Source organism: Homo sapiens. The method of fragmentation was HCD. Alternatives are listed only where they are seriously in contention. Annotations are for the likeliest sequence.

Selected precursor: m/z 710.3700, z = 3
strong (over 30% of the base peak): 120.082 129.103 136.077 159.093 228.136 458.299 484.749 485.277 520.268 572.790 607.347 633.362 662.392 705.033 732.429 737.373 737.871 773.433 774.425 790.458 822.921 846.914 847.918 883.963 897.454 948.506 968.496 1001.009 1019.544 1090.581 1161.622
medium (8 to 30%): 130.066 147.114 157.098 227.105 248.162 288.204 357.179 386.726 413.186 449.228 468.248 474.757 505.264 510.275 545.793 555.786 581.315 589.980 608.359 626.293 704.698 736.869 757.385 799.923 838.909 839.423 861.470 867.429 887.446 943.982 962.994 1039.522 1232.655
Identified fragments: y_1 147.11, y_2 248.16, y_4 505.26, y_5 633.36, y_6 732.43, y_7 861.47, y_8 948.51, y_8++ 474.76, y_9 1019.54, y_9++ 510.28, y_10 1090.58, y_10++ 545.79, y_11 1161.62, y_11++ 581.32, y_12 1232.66, y_15++ 822.92, y_16++ 887.45, y_17++ 943.98, y_18++ 1001.01, b_4 485.28, b_7 897.45, b_7++ 449.23, b_8 968.50, b_8++ 484.75, b_9 1039.52, b_9++ 520.27, b_10++ 555.79, y_1-H2O 129.10, b_4-NH3 468.25, precursor-NH3+++ 704.70, int. EP 227.11, int. NL 228.14, int. NLE 357.18, int. PEW 413.19, imm W 159.09, precursor-NH3+++ iso1 705.03
Likeliest peptide: KNLEPEWAAAASEVKEQTK
Est. probability: 99%
Mods: none | Molecular formula: C93H149N25O32 | Error: +3.8 ppm | Intensity explained: 58% | Bond coverage: 15 of 18 | Species: Homo sapiens | Precursor neutral mass: 2128.088 Da | Order taken from the database: P5-W7, E16-Q17